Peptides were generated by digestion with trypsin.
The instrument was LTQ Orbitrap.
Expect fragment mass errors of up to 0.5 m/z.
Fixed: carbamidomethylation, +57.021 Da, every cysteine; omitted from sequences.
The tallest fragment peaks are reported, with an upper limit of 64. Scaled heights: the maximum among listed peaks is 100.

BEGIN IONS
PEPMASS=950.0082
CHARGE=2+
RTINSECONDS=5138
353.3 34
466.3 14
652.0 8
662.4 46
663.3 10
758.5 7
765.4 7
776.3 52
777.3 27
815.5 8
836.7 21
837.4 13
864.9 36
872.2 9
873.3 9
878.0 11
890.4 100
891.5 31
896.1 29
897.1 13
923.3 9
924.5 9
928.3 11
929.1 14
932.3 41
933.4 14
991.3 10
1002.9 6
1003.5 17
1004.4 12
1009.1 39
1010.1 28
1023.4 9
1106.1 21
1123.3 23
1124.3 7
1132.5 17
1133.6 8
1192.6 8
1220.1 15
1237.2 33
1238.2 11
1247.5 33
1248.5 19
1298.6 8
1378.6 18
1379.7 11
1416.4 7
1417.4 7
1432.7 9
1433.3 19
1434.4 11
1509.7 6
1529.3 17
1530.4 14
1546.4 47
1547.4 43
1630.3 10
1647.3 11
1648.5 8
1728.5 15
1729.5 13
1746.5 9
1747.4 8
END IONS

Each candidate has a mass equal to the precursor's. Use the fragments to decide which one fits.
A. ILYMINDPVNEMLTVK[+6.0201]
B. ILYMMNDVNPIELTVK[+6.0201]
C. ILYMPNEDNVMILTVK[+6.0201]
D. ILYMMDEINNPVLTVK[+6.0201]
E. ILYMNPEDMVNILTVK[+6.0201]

Option D, ILYMMDEINNPVLTVK[+6.0201]. Matched b and y ions: 9 for A, 12 for B, 10 for C, 20 for D and 10 for E.

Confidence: 99%
Matched peaks: [(353.3, "y3"), (466.3, "y4"), (652.0, "b5"), (662.4, "y6"), (663.3, "y6 iso1"), (758.5, "y7-H2O"), (776.3, "y7"), (777.3, "y7 iso1"), (836.7, "y14^2"), (873.3, "y8-NH3"), (890.4, "y8"), (891.5, "y8 iso1"), (896.1, "b7"), (897.1, "b7 iso1"), (991.3, "b8-H2O"), (1003.5, "y9"), (1004.4, "y9 iso1"), (1009.1, "b8"), (1010.1, "b8 iso1"), (1123.3, "b9"), (1124.3, "b9 iso1"), (1132.5, "y10"), (1133.6, "y10 iso1"), (1237.2, "b10"), (1238.2, "b10 iso1"), (1247.5, "y11"), (1248.5, "y11 iso1"), (1378.6, "y12"), (1379.7, "y12 iso1"), (1416.4, "b12-NH3"), (1417.4, "b12-NH3 iso1"), (1433.3, "b12"), (1434.4, "b12 iso1"), (1509.7, "y13"), (1546.4, "b13"), (1547.4, "b13 iso1"), (1746.5, "b15"), (1747.4, "b15 iso1")]